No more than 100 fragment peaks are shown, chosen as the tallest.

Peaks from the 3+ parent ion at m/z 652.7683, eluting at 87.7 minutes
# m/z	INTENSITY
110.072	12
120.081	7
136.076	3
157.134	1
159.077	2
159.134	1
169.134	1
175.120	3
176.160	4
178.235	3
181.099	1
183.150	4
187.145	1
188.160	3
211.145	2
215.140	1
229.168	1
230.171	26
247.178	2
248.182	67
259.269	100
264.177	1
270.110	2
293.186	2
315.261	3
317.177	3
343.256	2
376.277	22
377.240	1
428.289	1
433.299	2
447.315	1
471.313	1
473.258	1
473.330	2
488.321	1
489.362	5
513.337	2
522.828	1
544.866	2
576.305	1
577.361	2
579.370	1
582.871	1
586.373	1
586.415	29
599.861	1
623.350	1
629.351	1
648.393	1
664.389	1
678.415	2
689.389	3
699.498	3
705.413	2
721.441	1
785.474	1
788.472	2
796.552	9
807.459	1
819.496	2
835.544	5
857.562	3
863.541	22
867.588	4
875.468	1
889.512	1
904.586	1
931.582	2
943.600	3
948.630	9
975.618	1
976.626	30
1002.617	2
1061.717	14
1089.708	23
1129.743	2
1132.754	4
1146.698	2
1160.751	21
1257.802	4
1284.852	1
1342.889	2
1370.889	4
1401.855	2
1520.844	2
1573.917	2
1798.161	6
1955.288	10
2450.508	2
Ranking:
#1 [+229.1629]-FK[+229.1629]ELIAPLPLK[+229.1629]	high
Modifications: a TMT 6/10/11-plex tag on the N-terminus, a TMT 6/10/11-plex tag on K2 and a TMT 6/10/11-plex tag on K11
Elemental formula: C87[13C]12H165N16[15N]3O20
Precursor error: +2.0 ppm
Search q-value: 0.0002
Species: Bacillus subtilis
Residues the ladder does not order: K2-E3
Fragment matches: 976.63 b4; 586.42 y3; 230.17 whole tag; 1089.71 b5; 376.28 y1; 863.54 b3; 1160.75 b6; 1061.72 a5; 796.55 y5; 948.63 a4; 120.08 Imm-F; 835.54 a3; 489.36 y2; 867.59 y6; 1257.80 b7; 1132.75 a6; 1370.89 b8; 699.50 y4; 1342.89 a8; 377.24 b1

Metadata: In terms of species, the sample is from Bacillus subtilis PY79. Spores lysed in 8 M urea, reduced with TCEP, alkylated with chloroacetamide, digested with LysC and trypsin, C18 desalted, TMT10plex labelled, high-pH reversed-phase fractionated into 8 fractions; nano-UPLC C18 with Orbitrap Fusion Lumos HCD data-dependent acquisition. Conditions of this sample: strain: PY79; material: mature spores; extract: high pH reversed-phase peptide fraction; fraction: 8. The protein sample was treated with trypsin for digestion.